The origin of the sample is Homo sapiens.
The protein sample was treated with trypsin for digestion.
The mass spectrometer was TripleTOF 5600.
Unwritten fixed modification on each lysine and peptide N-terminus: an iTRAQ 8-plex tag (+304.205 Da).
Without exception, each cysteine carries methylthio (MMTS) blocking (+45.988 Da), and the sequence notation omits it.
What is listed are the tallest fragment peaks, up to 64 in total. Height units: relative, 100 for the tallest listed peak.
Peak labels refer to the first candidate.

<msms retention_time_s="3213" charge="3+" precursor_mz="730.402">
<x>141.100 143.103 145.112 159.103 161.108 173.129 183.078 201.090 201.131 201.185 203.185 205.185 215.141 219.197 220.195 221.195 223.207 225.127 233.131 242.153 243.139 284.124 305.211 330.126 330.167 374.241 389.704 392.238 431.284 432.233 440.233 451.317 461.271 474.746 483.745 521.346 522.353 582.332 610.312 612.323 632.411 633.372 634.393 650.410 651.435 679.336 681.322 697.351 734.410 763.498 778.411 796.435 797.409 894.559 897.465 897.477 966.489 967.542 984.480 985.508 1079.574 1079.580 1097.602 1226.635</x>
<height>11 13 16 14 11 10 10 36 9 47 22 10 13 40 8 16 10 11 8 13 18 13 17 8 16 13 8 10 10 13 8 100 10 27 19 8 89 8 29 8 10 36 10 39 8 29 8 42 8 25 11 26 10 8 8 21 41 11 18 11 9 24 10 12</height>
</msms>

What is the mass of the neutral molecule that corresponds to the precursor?
In daltons, 2188.184, from (m/z − 1.00728) × 3.

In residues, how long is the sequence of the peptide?
Peptide length = 15 residues.

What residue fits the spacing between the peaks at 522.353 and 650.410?
Peak-to-peak difference 128.057; matches glutamine (Q), residue mass 128.059.

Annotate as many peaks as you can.
m/z 451.317: y(1) +K
m/z 522.353: y(2) +A
m/z 650.410: y(3) +Q
m/z 763.498: y(4) +L
m/z 392.238: b(1) +S
m/z 610.312: b(3) +SM
m/z 697.351: b(4) +S
m/z 897.465: b(6) +VT
m/z 984.480: b(7) +S
m/z 1097.602: b(8) +L
m/z 1226.635: b(9) +E
m/z 461.271: b(2)-18
m/z 679.336: b(4)-18
m/z 778.411: b(5)-18
m/z 966.489: b(7)-18
m/z 1079.574: b(8)-18
m/z 582.332: a(3)
m/z 330.126: internal EAE
m/z 330.167: internal SLE
m/z 305.211: tag ion

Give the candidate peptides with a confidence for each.
1. SSMSVTSLEAELQAK [0.99]